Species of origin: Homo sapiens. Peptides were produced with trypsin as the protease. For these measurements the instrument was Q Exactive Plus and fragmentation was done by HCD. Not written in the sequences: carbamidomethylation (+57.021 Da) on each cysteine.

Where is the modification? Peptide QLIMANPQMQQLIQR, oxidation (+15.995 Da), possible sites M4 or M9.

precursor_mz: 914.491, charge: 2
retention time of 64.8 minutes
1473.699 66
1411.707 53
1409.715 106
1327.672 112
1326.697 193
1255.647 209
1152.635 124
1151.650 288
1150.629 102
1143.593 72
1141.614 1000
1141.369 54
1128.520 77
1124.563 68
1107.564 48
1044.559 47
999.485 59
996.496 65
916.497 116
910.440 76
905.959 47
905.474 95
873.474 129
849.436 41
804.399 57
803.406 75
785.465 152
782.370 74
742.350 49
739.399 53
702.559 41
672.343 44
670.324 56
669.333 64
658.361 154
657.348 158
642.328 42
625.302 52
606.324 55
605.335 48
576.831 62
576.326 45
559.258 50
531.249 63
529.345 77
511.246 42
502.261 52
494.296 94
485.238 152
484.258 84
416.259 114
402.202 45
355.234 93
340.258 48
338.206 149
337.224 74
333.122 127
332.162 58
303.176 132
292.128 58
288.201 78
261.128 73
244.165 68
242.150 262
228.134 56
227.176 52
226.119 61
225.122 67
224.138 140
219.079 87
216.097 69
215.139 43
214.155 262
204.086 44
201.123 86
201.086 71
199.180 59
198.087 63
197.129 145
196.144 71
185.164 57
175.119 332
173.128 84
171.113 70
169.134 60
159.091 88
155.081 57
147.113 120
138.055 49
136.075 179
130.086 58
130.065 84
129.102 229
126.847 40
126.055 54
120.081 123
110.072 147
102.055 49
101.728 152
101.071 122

y9 at 1141.614, y10 at 1255.647 and y11 at 1326.697 will fit M4 but will not fit M9. The modified site is M4, giving QLIM(+15.99)ANPQMQQLIQR.

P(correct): 90%
What each peak is: 101.07 is a1 | 175.12 is y1 | 199.18 is int LI-CO | 214.16 is a2 | 219.08 is int M(+15.99)A | 224.14 is b2-H2O | 225.12 is b2-NH3 | 226.12 is int PQ | 227.18 is int LI | 242.15 is b2 | 261.13 is int IM(+15.99) | 303.18 is y2 | 332.16 is int IM(+15.99)A | 333.12 is int M(+15.99)AN | 337.22 is b3-H2O | 338.21 is b3-NH3 | 355.23 is b3 | 416.26 is y3 | 484.26 is b4-H2O | 485.24 is b4-NH3 | 502.26 is b4 | 529.35 is y4 | 669.33 is b6-H2O | 670.32 is b6-NH3 | 785.47 is y6 | 905.47 is prec-H2O++ | 905.96 is prec-NH3++ | 916.50 is y7 | 1044.56 is y8 | 1107.56 is b10-CH4SO | 1141.61 is y9 | 1255.65 is y10 | 1326.70 is y11